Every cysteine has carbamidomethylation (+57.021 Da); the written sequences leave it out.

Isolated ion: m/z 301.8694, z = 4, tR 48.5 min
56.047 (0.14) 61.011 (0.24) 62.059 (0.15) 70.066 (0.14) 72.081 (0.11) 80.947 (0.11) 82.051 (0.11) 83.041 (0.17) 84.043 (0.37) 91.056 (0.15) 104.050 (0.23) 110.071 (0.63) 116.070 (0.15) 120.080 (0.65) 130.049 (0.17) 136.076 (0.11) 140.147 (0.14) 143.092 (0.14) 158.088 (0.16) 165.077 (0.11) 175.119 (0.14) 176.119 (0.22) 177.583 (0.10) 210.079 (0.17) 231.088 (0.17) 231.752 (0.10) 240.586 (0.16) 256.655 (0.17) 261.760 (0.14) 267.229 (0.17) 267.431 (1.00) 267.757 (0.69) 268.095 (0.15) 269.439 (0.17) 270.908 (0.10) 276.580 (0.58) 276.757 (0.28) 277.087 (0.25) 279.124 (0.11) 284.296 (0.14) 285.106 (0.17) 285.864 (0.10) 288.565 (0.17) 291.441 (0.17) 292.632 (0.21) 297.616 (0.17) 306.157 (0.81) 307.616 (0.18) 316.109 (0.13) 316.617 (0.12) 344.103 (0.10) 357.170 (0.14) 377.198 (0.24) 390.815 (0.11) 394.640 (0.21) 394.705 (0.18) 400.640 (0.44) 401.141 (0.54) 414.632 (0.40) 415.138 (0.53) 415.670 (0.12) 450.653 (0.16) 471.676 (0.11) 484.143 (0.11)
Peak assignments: 175.119 y1 | 306.157 y2 | 377.198 y3 | 276.580 b4++ | 414.632 b6++ | 394.640 y6-H2O++ | 110.071 H immonium | 120.080 F immonium
Candidate: HNFDFEAMR, carrying a calcium ion in place of two protons (+37.947 Da) at an undetermined site
Confidence in the match: 90%
Source protein: Copper-containing nitrite reductase (aniA, I3R6L2)
Residues: 221-229
Organism: Haloferax mediterranei
Observed mass: 1203.448 Da

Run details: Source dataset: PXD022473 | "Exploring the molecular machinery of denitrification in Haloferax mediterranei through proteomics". Species: Haloferax mediterranei ATCC 33500. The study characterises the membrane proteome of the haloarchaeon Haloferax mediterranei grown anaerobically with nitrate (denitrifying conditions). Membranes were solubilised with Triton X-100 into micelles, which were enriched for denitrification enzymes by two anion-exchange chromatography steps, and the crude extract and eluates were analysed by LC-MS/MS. Experimental condition: strain: R-4 (ATCC 33500); material: membrane fraction (detergent micelles); genotype: wild type; treatment: anaerobic with 50 mM nitrate (denitrifying); time: 6 days anaerobic incubation; medium: 20% salt water with 0.5% yeast extract; extract: Triton X-100 solubilised membrane proteins; method: reversed-phase peptide LC, positive ESI QTOF, Auto MS/MS. The peptides come from proteins digested with trypsin. Fragmentation by CID.